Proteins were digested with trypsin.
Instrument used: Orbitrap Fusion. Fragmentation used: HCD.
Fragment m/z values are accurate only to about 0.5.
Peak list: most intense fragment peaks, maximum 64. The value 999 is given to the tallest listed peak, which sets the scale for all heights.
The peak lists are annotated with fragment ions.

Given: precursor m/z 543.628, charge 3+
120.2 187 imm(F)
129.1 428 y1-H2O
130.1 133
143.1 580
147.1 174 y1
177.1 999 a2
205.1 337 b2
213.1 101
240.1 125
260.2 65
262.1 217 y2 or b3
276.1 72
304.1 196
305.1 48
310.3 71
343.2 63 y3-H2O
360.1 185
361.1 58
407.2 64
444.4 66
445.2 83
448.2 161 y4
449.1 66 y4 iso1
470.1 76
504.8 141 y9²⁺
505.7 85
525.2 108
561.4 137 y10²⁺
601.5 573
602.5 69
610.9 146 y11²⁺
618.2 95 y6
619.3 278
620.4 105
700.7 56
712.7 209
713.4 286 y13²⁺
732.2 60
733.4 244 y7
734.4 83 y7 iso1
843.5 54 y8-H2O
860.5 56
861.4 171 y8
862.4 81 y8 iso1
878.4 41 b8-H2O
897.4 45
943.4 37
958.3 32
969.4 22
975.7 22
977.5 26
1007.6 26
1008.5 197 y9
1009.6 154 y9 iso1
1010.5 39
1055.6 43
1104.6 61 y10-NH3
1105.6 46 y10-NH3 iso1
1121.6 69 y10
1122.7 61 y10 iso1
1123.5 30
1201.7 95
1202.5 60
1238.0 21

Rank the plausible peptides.
GFGFVLFKDAVSVDK
Match confidence: very strong
Other candidates: none

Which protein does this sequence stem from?
Heterogeneous nuclear ribonucleoprotein D-like-A (hnrnpdl-a, Q7ZX83), residues 68 to 82; it is shared, with other genes numbering 2.